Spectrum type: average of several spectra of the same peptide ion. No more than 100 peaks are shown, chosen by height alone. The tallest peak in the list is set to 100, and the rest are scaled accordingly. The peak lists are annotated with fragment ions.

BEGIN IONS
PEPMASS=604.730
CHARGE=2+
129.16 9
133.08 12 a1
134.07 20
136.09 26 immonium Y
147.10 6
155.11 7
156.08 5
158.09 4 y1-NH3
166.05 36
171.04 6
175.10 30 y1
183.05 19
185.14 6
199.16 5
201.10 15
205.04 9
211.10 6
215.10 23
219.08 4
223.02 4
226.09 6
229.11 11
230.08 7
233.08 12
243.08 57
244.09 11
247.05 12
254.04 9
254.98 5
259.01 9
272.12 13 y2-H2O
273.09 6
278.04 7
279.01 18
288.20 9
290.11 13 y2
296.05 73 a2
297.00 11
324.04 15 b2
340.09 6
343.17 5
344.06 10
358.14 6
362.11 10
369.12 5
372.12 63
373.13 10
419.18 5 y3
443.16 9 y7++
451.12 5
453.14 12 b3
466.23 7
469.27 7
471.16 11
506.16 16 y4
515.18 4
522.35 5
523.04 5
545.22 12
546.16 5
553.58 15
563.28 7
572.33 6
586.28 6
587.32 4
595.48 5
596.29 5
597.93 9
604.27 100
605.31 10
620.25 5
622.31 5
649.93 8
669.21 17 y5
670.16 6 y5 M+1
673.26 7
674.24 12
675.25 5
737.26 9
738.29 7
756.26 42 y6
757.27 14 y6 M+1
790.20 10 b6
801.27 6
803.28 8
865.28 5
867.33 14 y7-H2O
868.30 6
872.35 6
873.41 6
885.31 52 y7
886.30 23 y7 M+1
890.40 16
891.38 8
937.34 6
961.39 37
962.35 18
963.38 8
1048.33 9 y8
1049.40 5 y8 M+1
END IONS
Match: C(cam)YESYSEDR
Posterior probability: 99%
Elemental formula: C49H69N13O21S
Monoisotopic mass: 1207.4452 Da
Residues whose order the peaks leave open: none

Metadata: Species: Zea mays. Fragmentation was carried out by HCD. The fragment scans are low resolution (about ±0.5 m/z).